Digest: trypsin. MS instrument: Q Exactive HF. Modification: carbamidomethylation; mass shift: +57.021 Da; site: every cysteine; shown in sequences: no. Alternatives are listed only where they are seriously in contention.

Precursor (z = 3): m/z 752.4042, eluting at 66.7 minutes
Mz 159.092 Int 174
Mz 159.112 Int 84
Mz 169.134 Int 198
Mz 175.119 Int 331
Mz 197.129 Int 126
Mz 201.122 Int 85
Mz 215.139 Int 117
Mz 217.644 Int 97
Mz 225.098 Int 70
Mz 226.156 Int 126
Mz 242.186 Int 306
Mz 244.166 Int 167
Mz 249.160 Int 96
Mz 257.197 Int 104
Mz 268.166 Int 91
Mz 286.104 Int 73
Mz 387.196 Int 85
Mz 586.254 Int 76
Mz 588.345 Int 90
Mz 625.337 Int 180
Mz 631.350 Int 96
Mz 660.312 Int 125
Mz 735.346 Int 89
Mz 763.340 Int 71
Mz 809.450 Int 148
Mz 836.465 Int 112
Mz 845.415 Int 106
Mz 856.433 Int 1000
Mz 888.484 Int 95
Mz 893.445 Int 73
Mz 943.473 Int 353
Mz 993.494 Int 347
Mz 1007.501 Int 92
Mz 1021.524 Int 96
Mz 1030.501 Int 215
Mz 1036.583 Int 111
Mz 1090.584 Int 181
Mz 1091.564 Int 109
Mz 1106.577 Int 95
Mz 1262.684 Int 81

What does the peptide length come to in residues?
Its length is 19 residues.

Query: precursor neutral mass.
With 1.00728 as the proton mass, (m/z − 1.00728) × 3 = 2254.191 Da.

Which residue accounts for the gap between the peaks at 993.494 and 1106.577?
The match is leucine or isoleucine (L/I): gap 113.083, residue mass 113.084.

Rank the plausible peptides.
LKKPVAFSDYIHPVCLPDR
Conf.: 99%
Close rivals: nothing close

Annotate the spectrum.
169.13 PV-CO internal, 175.12 y1, 197.13 PV internal, 226.16 KP internal, 242.19 b2, 257.20 KK internal, 268.17 PVA internal, 387.20 y3, 660.31 y5, 845.42 y14++, 856.43 y7, 943.47 y16++, 993.49 y8, 1106.58 y9

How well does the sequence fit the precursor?
Using the theoretical m/z of 752.4050, one obtains an error of -1.1 ppm.

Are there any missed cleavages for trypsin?
Total missed: 1 (after K2).

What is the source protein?
Prothrombin (F2, P00734), residues 468 to 486.